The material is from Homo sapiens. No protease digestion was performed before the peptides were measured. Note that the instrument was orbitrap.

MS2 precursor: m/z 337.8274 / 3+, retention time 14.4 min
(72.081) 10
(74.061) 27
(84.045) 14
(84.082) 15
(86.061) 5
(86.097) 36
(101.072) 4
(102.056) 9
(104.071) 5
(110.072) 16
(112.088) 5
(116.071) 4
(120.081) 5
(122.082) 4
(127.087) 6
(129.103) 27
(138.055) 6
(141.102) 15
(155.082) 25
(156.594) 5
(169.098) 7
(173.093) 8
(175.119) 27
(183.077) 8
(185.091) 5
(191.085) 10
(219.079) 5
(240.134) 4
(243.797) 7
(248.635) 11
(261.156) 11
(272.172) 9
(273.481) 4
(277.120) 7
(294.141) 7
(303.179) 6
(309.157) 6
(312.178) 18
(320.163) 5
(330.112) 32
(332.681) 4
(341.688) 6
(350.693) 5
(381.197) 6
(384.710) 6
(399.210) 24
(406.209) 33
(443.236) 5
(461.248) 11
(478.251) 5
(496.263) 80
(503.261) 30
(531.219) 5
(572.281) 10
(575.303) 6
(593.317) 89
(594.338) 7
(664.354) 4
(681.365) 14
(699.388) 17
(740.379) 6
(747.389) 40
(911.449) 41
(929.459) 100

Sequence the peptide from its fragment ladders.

The neutral mass calculated from the precursor m/z 337.8274 and charge 3+ is 1010.460 Da.

Starting from water plus a proton (19.018), the y series reads from the C-terminus:
y1 175.119: +156.101 = R
y2 312.178: +137.059 = H
y3 399.210: +87.032 = S
y4 496.263: +97.053 = P
y5 593.317: +97.054 = P
y6 664.354: +71.037 = A
Gap from the last y ion to MH+: 347.11 = residues not identified by this step

The steps fix (347.11 Da)APPSHR, where a mass stands for residues that they leave open.

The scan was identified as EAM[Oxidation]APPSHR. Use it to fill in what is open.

EAM[Oxidation] weighs 347.115, for the gap of 347.11.
The peptide's calculated mass is 1010.460 Da.

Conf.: almost certain
Annotated peaks: 84.045 = imm E-H2O | 102.056 = a1 | 110.072 = imm H | 112.088 = imm R-NH3 | 156.594 = y2(2+) | 173.093 = a2 | 175.119 = y1 | 183.077 = b2-H2O | 248.635 = y4(2+) | 312.178 = y2 | 330.112 = b3-H2O | 332.681 = y6(2+) | 381.197 = y3-H2O | 399.210 = y3 | 478.251 = y4-H2O | 496.263 = y4 | 575.303 = y5-H2O | 593.317 = y5 | 664.354 = y6 | 747.389 = y7-CH4SO